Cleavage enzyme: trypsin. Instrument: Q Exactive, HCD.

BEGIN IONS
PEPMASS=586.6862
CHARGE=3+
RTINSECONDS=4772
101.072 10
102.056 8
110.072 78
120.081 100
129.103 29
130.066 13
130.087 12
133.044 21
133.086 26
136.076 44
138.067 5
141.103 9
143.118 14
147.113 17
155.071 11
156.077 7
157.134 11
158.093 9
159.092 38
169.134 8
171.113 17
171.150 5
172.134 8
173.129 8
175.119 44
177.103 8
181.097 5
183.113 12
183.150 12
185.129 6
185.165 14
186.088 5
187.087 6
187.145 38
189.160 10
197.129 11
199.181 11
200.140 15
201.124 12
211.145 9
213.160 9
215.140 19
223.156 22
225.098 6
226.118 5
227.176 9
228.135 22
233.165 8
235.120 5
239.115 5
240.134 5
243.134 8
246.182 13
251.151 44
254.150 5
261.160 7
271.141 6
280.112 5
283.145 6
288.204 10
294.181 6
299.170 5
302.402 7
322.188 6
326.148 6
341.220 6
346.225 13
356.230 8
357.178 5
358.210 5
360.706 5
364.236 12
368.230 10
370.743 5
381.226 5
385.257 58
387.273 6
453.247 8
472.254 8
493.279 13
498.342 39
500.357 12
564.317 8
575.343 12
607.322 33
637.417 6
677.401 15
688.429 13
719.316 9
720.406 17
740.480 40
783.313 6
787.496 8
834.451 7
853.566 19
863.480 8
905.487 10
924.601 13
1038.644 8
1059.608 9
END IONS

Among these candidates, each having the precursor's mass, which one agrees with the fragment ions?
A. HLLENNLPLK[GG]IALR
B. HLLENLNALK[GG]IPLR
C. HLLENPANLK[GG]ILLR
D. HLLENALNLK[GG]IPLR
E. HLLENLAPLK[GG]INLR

HLLENLNALK[GG]IPLR, option B.

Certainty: almost certain
Assignments:
ion	m/z
y1	175.119
y2	288.204
y3	385.257
y4	498.342
y5	740.480
y5 2+	370.743
y6	853.566
y7	924.601
y8	1038.644
b2	251.151
b3	364.236
b4	493.279
b5	607.322
b6	720.406
b6 2+	360.706
b7	834.451
b8	905.487
b8 2+	453.247
y1-NH3	158.093
y3-NH3	368.230
b3-H2O	346.225
a2	223.156
int(LNA)	299.170
int(LEN)	357.178
imm E	102.056
imm H	110.072